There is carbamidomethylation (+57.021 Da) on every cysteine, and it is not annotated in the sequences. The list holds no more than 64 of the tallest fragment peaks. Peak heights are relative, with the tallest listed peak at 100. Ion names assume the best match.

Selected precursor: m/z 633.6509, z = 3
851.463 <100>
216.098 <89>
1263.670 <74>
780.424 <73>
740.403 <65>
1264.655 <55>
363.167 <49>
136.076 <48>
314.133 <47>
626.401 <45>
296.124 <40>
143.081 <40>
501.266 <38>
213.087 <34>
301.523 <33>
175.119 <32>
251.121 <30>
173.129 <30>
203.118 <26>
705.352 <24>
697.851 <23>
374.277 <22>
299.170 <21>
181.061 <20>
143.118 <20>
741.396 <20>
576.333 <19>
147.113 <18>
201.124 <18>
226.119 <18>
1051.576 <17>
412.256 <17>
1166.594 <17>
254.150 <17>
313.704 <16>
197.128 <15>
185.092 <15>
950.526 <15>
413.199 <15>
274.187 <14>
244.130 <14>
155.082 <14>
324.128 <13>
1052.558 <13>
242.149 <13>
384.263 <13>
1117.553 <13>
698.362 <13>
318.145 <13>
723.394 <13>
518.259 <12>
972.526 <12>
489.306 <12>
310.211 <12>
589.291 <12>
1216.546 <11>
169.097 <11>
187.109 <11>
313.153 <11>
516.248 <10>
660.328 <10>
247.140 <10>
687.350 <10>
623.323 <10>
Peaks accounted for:
| m/z | ion |
|---|---|
| 851.46 | y8 |
| 1263.67 | y12 |
| 780.42 | y7 |
| 363.17 | int SQF |
| 314.13 | int PDT |
| 296.12 | int PDT-H2O |
| 143.08 | b2 |
| 697.85 | y13++ |
| 374.28 | y3 |
| 576.33 | y5 |
| 147.11 | y1 |
| 1051.58 | y10 |
| 1166.59 | y11 |
| 950.53 | y9 |
| 413.20 | int PDTV |
| 723.39 | y6 |
| 489.31 | y4 |
| 623.32 | y12-H2O++ |
Possible peptides: {"AASQFMPDTVAGFSDKVK": "99%"}
Calculated mass: 1897.9244 Da
Share of listed intensity explained: 37%
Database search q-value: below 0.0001
Order not shown by the fragments: S3-F5, K16-V17

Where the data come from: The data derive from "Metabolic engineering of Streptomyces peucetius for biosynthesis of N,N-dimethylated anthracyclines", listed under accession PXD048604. The analysed material came from Streptomyces peucetius subsp. caesius. For digestion, trypsin was used. Spectra were acquired by HCD fragmentation; the instrument was Q Exactive HF.